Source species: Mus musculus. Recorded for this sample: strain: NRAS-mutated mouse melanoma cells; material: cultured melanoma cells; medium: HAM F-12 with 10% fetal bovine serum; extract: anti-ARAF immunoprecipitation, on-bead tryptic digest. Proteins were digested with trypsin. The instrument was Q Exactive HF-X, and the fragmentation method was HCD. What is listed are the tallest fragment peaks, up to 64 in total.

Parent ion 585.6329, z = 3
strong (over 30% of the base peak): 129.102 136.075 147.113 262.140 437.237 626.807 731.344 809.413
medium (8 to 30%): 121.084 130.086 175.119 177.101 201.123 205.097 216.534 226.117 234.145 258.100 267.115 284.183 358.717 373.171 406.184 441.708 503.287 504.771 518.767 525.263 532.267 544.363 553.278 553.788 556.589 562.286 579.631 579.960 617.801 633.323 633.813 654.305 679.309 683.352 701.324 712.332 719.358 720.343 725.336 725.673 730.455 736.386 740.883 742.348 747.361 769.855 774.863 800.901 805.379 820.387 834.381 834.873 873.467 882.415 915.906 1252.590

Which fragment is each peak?
147.113: y1, 262.140: y2, 503.287: y4, 719.358: y6, 882.415: y7, 441.708: y7++, 740.883: y12++, 809.413: y13++, 873.467: b7, 437.237: b7++, 518.767: b8++, 562.286: b9++, 1252.590: b10, 626.807: b10++, 683.352: b11++, 129.102: y1-H2O, 130.086: y1-NH3, 373.171: y3-NH3, 800.901: y13-NH3++, 553.278: b9-H2O++, 617.801: b10-H2O++, 579.631: prec-H2O+++, 579.960: prec-NH3+++, 201.123: int IS, 136.075: imm. Y

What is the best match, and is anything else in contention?
* HHRISLEYSELQDK	0.99

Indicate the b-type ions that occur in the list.
b7, b8, b9, b10 and b11.

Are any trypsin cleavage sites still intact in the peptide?
Yes, 1: after R3.